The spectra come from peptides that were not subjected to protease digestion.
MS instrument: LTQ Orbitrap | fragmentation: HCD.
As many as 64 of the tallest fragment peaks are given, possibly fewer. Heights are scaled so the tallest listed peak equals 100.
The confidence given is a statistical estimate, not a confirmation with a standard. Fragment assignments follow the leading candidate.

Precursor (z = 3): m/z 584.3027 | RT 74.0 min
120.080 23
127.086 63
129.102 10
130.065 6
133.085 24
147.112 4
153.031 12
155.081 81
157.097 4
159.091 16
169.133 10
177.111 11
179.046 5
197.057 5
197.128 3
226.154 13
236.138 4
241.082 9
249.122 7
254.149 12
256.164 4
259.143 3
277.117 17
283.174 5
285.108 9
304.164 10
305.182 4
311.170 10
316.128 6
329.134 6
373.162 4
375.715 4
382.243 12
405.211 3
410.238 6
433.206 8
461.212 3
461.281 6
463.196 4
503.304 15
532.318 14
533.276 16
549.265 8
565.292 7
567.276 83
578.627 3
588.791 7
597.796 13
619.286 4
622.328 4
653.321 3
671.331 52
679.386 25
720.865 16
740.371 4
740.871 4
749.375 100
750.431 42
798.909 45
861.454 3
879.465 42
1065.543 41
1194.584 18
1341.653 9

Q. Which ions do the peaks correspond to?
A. 147.11 [y1], 305.18 [y3], 461.28 [y4], 532.32 [y5], 679.39 [y6], 375.72 [y7²⁺], 879.47 [y8], 1065.54 [y9], 533.28 [y9²⁺], 1194.58 [y10], 597.80 [y10²⁺], 1341.65 [y11], 671.33 [y11²⁺], 720.87 [y12²⁺], 749.38 [y13²⁺], 798.91 [y14²⁺], 565.29 [y15³⁺], 155.08 [b2], 254.15 [b3], 311.17 [b4], 410.24 [b5], 129.10 [y1-H2O], 861.45 [y8-H2O], 588.79 [y10-H2O²⁺], 740.37 [y13-H2O²⁺], 236.14 [b3-H2O], 127.09 [a2], 226.15 [a3], 283.17 [a4], 382.24 [a5], 578.63 [parent-NH3³⁺], 157.10 [internal VG], 169.13 [internal PV-CO], 197.13 [internal PV], 249.12 [internal FE-CO], 256.16 [internal VGV], 277.12 [internal FE], 304.16 [internal GVF], 316.13 [internal EW], 433.21 [internal GVFE], 463.20 [internal FEW], 120.08 [immonium F], 159.09 [immonium W], 740.87 [y13-H2O²⁺ iso1]

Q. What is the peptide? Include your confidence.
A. GPVGVFEWEAFARGTK
Probability: 99%